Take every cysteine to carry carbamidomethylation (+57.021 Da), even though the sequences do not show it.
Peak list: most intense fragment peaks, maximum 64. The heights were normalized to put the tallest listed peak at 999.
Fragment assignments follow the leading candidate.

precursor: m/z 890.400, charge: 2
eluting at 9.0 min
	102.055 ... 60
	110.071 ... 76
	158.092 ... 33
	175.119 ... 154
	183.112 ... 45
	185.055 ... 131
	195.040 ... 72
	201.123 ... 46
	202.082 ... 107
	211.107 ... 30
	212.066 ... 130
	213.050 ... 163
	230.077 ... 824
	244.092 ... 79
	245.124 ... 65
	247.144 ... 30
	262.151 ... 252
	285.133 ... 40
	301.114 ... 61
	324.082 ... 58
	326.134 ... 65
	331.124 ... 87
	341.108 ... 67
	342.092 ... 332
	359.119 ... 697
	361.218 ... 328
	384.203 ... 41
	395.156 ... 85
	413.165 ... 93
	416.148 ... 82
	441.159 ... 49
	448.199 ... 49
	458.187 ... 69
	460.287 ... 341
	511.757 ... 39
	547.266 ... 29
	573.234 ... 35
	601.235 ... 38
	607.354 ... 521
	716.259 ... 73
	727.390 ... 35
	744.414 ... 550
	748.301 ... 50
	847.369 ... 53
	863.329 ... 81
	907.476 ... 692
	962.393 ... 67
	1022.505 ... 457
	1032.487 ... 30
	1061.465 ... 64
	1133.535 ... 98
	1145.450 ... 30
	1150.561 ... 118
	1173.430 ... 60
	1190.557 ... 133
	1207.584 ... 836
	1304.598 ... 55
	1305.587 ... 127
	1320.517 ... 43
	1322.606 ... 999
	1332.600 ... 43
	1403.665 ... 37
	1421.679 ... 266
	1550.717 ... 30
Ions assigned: 175.119 [y1]; 262.151 [y2]; 361.218 [y3]; 460.287 [y4]; 607.354 [y5]; 744.414 [y6]; 907.476 [y7]; 1022.505 [y8]; 511.757 [y8(2+)]; 1150.561 [y9]; 1207.584 [y10]; 1322.606 [y11]; 1421.679 [y12]; 1550.717 [y13]; 230.077 [b2]; 359.119 [b3]; 458.187 [b4]; 1320.517 [b11]; 158.092 [y1-NH3]; 245.124 [y2-NH3]; 727.390 [y6-NH3]; 1133.535 [y9-NH3]; 1190.557 [y10-NH3]; 1304.598 [y11-H2O]; 1305.587 [y11-NH3]; 1403.665 [y12-H2O]; 212.066 [b2-H2O]; 213.050 [b2-NH3]; 341.108 [b3-H2O]; 342.092 [b3-NH3]; 441.159 [b4-NH3]; 202.082 [a2]; 331.124 [a3]; 244.092 [internal NE]; 247.144 [internal FV]; 285.133 [internal HF]; 301.114 [internal DGQ]; 384.203 [internal HFV]; 448.199 [internal YHF]; 547.266 [internal YHFV]; 102.055 [imm E]; 110.071 [imm H]
Best candidate: DNEVDGQDYHFVVSR 99%
Elemental formula: C76H110N22O28; Theoretical neutral mass: 1778.7860 Da; Matched intensity: 87%; Bond coverage: 13 of 14; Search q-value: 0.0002; Order not fixed by the main ion series: D1-N2

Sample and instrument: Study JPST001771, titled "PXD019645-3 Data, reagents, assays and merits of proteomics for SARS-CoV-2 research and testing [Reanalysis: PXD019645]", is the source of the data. Experimental condition: material: cells. The digesting enzyme was trypsin. The spectra were recorded on Orbitrap Fusion Lumos.